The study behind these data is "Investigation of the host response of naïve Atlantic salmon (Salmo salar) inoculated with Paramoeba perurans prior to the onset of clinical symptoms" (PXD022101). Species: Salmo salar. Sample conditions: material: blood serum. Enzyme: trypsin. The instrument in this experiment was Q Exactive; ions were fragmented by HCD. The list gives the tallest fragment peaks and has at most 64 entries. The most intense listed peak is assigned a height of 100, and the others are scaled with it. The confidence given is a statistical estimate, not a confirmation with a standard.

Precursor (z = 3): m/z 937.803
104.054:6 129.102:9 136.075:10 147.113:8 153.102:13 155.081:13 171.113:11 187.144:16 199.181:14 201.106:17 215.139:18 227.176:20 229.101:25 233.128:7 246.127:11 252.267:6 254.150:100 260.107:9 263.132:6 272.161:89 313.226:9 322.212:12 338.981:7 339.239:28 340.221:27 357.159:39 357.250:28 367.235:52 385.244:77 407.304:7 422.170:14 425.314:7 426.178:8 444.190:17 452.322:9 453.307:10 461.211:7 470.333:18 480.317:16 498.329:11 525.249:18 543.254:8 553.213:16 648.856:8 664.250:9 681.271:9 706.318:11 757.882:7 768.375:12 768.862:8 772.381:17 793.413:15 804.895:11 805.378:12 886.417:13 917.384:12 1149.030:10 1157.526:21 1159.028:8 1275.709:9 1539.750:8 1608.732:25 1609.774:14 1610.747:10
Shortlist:
1. IGTLLPMQSVYPGITSHVHVQMC(cam)DK (prob. 90%)
Mods: carbamidomethylation on C23 | Monoisotopic mass: 2810.3918 Da | Explained intensity: 65% | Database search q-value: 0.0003 | Protein's organism: Salmo salar | Observed mass: 2810.387 Da
Annotated peaks: 104.054 immonium M | 129.102 y1-H2O | 136.075 immonium Y | 147.113 y1 | 153.102 b2-H2O | 155.081 internal PG | 171.113 b2 | 187.144 internal TL-CO | 199.181 internal LL-CO | 201.106 internal PM-CO | 215.139 internal TL | 227.176 internal LL | 229.101 internal PM | 254.150 b3-H2O | 260.107 internal MQ | 272.161 b3 | 357.159 internal PMQ | 357.250 a4 | 367.235 b4-H2O | 385.244 b4 | 422.170 y3 | 444.190 internal PMQS | 470.333 a5 | 480.317 b5-H2O | 498.329 b5 | 553.213 y4 | 664.250 y5-NH3 | 681.271 y5 | 804.895 y14 2+ | 886.417 y15 2+ | 1149.030 y20-NH3 2+